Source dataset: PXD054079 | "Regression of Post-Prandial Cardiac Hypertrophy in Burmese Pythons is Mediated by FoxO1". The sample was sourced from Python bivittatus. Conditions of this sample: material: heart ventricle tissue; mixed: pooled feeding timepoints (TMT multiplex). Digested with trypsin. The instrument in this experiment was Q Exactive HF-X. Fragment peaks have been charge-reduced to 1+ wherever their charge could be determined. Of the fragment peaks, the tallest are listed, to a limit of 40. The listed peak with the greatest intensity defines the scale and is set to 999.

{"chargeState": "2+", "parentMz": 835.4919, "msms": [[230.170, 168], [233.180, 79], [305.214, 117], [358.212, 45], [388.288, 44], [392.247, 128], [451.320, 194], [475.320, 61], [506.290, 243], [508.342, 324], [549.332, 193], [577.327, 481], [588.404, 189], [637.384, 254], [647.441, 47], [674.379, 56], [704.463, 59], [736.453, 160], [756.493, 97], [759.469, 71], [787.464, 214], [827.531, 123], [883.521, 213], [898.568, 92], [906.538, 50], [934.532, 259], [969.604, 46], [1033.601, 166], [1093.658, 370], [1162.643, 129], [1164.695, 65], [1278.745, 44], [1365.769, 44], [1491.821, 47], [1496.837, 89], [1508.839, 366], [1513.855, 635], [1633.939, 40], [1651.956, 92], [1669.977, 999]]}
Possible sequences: {"[TMTpro]-SNAPIFVEGK[TMTpro]": "secure"}
Molecular formula: C64[13C]14H126N14[15N]4O21
Theoretical neutral mass: 1668.9696 Da
Error: -0.2 ppm
Bonds covered: 9 of 9
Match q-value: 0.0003
Protein: Glucose-6-phosphate isomerase (GPI, A0A9F2WK37)
Protein positions: 80-89
Organism: Python bivittatus
Peak assignments: 1669.977: prec, 577.327: b3, 1093.658: y7, 508.342: y2, 934.532: b6, 637.384: y3, 506.290: b2, 787.464: b5, 883.521: y5, 451.320: y1, 549.332: a3, 1033.601: b7, 736.453: y4, 1162.643: b8, 392.247: b1, 305.214: whole tag, 759.469: a5, 1164.695: y8, 674.379: b4, 906.538: a6, 358.212: int PIF, 1278.745: y9